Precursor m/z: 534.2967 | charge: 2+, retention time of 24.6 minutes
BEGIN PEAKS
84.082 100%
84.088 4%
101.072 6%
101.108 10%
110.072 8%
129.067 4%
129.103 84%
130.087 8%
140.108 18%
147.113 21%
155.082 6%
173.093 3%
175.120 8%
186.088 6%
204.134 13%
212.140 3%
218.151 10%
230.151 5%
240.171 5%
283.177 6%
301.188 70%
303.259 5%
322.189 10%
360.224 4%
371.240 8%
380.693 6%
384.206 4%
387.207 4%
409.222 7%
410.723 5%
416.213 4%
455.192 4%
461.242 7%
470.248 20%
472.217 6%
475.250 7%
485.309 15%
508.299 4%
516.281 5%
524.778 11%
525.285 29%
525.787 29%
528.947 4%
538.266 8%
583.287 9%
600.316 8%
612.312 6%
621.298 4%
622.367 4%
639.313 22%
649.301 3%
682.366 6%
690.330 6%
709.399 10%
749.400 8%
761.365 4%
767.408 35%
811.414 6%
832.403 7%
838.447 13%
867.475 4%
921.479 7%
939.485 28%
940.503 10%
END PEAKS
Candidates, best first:
- KTESHK[+56.0262]PGK (90%)
Molecular formula: C46H78N14O15 | Mass error: +1.6 ppm | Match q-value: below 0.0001 | Source protein: Histone H2A type 2-B (H2AC21, Q8IUE6) | Organism: Homo sapiens | Precursor neutral mass: 1066.579 Da
Fragment assignments:
mz,ion
84.082,immonium K-NH3
101.108,a1
110.072,immonium H
129.103,y1-H2O
130.087,y1-NH3
147.113,y1
155.082,int(PG)
204.134,y2
212.140,b2-H2O
230.151,b2
283.177,y3-H2O
301.188,y3
322.189,int(HK[+56.0262])
384.206,b6 2+
409.222,int(SHK[+56.0262])
410.723,y7-H2O 2+
455.192,int(TESH)
461.242,b8 2+
470.248,y8 2+
485.309,y4
525.285,precursor-H2O 2+
525.787,precursor-NH3 2+
538.266,int(ESHK[+56.0262])
583.287,b5
622.367,y5
709.399,y6
749.400,b6-H2O
767.408,b6
838.447,y7
921.479,b8
939.485,y8

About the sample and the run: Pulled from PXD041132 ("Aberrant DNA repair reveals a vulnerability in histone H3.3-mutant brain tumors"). The biological material was derived from Homo sapiens. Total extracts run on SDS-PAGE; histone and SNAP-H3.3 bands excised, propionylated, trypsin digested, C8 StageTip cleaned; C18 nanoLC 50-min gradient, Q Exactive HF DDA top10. The sample: strain: U2OS; material: cells (histone gel bands from total extract). Digestion enzyme: trypsin. Run on Q Exactive HF, fragmented with HCD.